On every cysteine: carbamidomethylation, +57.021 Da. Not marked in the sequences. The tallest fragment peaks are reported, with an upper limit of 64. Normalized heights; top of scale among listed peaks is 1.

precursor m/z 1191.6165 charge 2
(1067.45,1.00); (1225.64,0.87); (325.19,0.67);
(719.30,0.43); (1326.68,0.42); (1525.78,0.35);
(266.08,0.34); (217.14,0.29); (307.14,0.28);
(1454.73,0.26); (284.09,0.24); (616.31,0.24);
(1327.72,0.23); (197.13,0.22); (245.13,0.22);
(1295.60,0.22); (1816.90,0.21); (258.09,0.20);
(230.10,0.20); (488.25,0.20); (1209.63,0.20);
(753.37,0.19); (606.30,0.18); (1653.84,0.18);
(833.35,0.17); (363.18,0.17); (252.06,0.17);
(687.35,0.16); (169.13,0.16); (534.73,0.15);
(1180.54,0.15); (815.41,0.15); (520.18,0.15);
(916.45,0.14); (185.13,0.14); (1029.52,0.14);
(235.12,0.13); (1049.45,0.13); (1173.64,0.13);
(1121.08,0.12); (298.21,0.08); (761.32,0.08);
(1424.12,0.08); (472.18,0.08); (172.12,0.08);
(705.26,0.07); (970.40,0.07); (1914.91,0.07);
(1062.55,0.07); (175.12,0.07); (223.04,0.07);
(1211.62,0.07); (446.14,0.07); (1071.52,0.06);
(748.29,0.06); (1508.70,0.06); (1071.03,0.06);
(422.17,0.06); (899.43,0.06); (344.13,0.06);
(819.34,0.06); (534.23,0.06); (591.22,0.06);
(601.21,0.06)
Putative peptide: (+43.01)-VVPVQYQAQTPVYLFATAGMR (75%); else anything else (25%)
Ion assignments:
(1067.45,1.00) [?]; (1225.64,0.87) [y11]; (325.19,0.67) [int PVQ];
(719.30,0.43) [?]; (1326.68,0.42) [y12]; (1525.78,0.35) [y14];
(266.08,0.34) [?]; (217.14,0.29) [?]; (307.14,0.28) [?];
(1454.73,0.26) [y13]; (284.09,0.24) [?]; (616.31,0.24) [int PVQYQ];
(1327.72,0.23) [?]; (197.13,0.22) [?]; (245.13,0.22) [?];
(1295.60,0.22) [?]; (1816.90,0.21) [y16]; (258.09,0.20) [?];
(230.10,0.20) [?]; (488.25,0.20) [int PVQY]; (1209.63,0.20) [?];
(753.37,0.19) [y7]; (606.30,0.18) [y6]; (1653.84,0.18) [y15];
(833.35,0.17) [?]; (363.18,0.17) [y3]; (252.06,0.17) [?];
(687.35,0.16) [?]; (169.13,0.16) [?]; (534.73,0.15) [?];
(1180.54,0.15) [?]; (815.41,0.15) [?]; (520.18,0.15) [?];
(916.45,0.14) [?]; (185.13,0.14) [?]; (1029.52,0.14) [y9];
(235.12,0.13) [?]; (1049.45,0.13) [?]; (1173.64,0.13) [?];
(1121.08,0.12) [?]; (298.21,0.08) [?]; (761.32,0.08) [?];
(1424.12,0.08) [?]; (472.18,0.08) [?]; (172.12,0.08) [?];
(705.26,0.07) [?]; (970.40,0.07) [?]; (1914.91,0.07) [?];
(1062.55,0.07) [?]; (175.12,0.07) [y1]; (223.04,0.07) [?];
(1211.62,0.07) [?]; (446.14,0.07) [?]; (1071.52,0.06) [?];
(748.29,0.06) [?]; (1508.70,0.06) [?]; (1071.03,0.06) [y19++];
(422.17,0.06) [?]; (899.43,0.06) [?]; (344.13,0.06) [?];
(819.34,0.06) [?]; (534.23,0.06) [?]; (591.22,0.06) [?];
(601.21,0.06) [?]

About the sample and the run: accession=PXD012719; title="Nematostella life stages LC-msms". The biological source of the sample is Nematostella vectensis. Cleavage enzyme: trypsin. Acquisition details: instrument Q Exactive, fragmentation HCD.